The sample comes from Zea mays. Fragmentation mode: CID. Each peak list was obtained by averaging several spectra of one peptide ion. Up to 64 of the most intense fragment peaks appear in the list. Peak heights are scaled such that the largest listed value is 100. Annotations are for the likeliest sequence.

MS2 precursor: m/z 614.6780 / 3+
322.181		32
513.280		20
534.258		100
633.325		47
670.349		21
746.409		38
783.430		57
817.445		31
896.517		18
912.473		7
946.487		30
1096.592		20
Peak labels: 322.181 = y2+, 534.258 = y4+, 633.325 = y5+, 746.409 = y6+, 817.445 = y7+, 946.487 = y8+, 670.349 = b6+, 783.430 = b7+, 896.517 = b8+, 513.280 = b9++, 1096.592 = b10+
Hits:
- ALKPEMLIEALVPDFR [99%]
Formula: C85H140N20O23S; Monoisotopic mass: 1841.0121 Da; Explained intensity: 98%; Protein match: Lipoyl synthase, mitochondrial (LIP1, B8A031); Organism: Zea mays